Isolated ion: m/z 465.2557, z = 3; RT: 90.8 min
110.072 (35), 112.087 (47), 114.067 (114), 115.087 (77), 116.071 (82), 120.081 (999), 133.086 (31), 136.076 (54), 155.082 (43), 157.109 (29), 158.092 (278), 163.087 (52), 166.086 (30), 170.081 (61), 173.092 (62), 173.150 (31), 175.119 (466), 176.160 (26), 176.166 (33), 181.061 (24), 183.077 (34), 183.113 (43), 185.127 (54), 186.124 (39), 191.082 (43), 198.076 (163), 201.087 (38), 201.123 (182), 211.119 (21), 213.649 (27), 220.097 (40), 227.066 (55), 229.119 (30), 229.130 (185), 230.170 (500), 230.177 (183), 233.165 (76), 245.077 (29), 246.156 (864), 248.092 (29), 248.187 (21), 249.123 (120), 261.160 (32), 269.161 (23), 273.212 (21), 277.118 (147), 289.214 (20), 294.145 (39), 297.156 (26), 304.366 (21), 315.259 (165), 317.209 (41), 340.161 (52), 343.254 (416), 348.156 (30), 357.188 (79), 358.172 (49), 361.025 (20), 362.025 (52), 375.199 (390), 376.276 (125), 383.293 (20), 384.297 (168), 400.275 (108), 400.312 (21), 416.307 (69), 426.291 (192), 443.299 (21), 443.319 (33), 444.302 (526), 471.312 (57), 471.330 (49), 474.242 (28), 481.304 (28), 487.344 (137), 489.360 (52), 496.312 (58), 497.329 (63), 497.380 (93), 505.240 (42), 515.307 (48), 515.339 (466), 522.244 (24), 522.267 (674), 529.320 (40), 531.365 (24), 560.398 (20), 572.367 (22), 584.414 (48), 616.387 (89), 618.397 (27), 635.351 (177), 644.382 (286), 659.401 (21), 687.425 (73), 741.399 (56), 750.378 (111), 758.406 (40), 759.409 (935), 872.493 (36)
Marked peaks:
* 112.087 = imm R-NH3
* 120.081 = imm F
* 155.082 = int TA-H2O
* 157.109 = y1-H2O
* 158.092 = y1-NH3
* 173.092 = int TA
* 175.119 = y1
* 183.077 = int AE-H2O
* 201.087 = int AE
* 201.123 = int DL-CO
* 227.066 = int ED-H2O
* 229.119 = int DL
* 229.130 = y2-NH3
* 230.170 = intact tag
* 233.165 = int LF-CO
* 245.077 = int ED
* 246.156 = y2
* 249.123 = int FE-CO
* 261.160 = int LF
* 277.118 = int FE
* 315.259 = a1
* 343.254 = b1
* 348.156 = int FEA
* 357.188 = y3-H2O
* 358.172 = y3-NH3
* 375.199 = y3
* 416.307 = a2
* 426.291 = b2-H2O
* 444.302 = b2
* 487.344 = a3
* 497.329 = b3-H2O
* 505.240 = y4-NH3
* 515.339 = b3
* 522.267 = y4
* 616.387 = a4
* 635.351 = y5
* 644.382 = b4
* 741.399 = b5-H2O
* 750.378 = y6
* 759.409 = b5
* 872.493 = b6
Peptide: [TMT6plex]-LTAEDLFEAR
Probability correct: 0.99
Mods: a TMT 6/10/11-plex tag on the N-terminus; Formula: C59[13C]4H101N14[15N]O20; Precursor error: +0.1 ppm; Matched intensity: 76%; Source protein: Plectin (PLEC, Q15149); Measured neutral mass: 1392.745 Da

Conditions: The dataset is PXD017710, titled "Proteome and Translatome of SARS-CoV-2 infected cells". The sample was sourced from Homo sapiens. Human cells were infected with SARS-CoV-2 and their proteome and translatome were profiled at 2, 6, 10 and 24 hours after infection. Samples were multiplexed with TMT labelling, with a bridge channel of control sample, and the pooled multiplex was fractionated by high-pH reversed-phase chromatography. The sample: run type: fraction series; material: cells; fraction: 3. Peptides were produced with trypsin as the protease. The peptide ions were fragmented by HCD; the mass spectrometer was Q Exactive HF.